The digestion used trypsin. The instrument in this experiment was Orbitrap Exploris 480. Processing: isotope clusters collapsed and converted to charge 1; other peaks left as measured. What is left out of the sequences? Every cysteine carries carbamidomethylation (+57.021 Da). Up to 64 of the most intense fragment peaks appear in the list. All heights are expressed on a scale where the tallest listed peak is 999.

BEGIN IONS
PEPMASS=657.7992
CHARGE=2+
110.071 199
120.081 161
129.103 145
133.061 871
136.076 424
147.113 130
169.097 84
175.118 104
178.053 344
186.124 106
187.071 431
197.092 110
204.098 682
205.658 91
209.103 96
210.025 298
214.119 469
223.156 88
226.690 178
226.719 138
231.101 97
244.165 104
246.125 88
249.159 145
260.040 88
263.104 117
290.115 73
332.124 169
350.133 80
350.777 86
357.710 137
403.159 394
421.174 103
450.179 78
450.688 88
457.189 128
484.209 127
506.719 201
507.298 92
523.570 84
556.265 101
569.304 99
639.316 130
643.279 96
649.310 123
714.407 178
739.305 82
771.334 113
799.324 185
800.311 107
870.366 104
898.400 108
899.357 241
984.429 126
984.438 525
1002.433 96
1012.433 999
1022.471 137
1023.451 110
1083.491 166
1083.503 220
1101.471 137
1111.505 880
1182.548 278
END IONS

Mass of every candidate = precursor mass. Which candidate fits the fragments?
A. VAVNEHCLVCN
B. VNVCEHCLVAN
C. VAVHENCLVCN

Candidate B, VNVCEHCLVAN. Matched b and y fragment ions: 2 for A, 11 for B and 2 for C.

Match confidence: secure, 99%
Assigned peaks: 110.07: immonium H, 133.06: y(1), 186.12: a(2), 187.07: y(2)-NH3, 197.09: b(2)-NH3, 204.10: y(2), 214.12: b(2), 450.18: b(7)^2, 506.72: b(8)^2, 556.27: b(9)^2, 899.36: b(7), 984.44: a(8), 1012.43: b(8), 1083.50: a(9), 1101.47: y(9), 1111.51: b(9), 1182.55: b(10)